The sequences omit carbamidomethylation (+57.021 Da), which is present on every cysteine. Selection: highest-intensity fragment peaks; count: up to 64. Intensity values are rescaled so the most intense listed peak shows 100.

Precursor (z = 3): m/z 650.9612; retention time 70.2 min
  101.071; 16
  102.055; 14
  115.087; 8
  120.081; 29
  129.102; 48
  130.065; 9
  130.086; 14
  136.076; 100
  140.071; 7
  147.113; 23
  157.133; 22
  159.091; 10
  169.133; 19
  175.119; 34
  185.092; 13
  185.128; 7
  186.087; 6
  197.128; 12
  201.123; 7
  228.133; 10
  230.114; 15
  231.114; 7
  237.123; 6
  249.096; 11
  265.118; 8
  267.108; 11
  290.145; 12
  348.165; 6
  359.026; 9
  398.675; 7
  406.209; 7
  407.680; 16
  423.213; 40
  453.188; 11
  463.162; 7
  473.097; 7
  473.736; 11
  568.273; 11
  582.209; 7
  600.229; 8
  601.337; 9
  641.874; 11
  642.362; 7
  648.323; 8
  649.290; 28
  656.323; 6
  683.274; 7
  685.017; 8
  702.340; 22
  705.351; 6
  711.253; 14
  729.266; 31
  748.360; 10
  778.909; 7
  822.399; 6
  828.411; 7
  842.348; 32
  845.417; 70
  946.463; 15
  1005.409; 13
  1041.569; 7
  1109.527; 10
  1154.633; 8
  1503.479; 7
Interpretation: EHWM(+15.99)EIYTPVNEQMK (secure)
Modifications: oxidation on M4; Elemental formula: C86H127N21O27S2; Mass error: -1.7 ppm; Matched intensity: 63%; Bonds covered: 10 of 14; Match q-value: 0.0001; From protein: K Homology domain-containing protein (AXG93_458s1060, A0A176VYM1); Position in protein: 55-69; Species: Marchantia polymorpha; Measured neutral mass: 1949.862 Da
Annotation:
  136.076 Imm-Y
  845.417 y7
  129.102 y1-H2O
  423.213 y7²⁺
  842.348 b6
  729.266 b5
  649.290 y5
  147.113 y1
  169.133 internal-PV-CO
  101.071 Imm-Q
  946.463 y8
  711.253 b5-H2O
  130.086 y1-NH3
  102.055 a1
  1005.409 b7
  197.128 internal-PV
  453.188 b3
  249.096 b2-H2O
  267.108 b2
  473.736 y8²⁺
  568.273 internal-PVNEQ
  1109.527 y9
  159.091 Imm-W
  748.360 y6
  265.118 internal-YT
  406.209 y3
  463.162 internal-WM(+15.99)E
  582.209 b4-H2O
  237.123 internal-YT-CO

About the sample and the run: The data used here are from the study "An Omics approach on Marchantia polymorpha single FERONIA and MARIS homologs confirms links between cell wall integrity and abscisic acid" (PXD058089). The sample was prepared from Marchantia polymorpha. Experimental condition: run type: fraction series; material: thallus with rhizoids; pooled conditions: Tak-1, Tak-2, Mpfer-1, Mpmri-1; extract: strong cation exchange fractionation; fraction: SCX fraction 8. The digestion used trypsin. Spectra from Q Exactive Plus, fragmentation method HCD.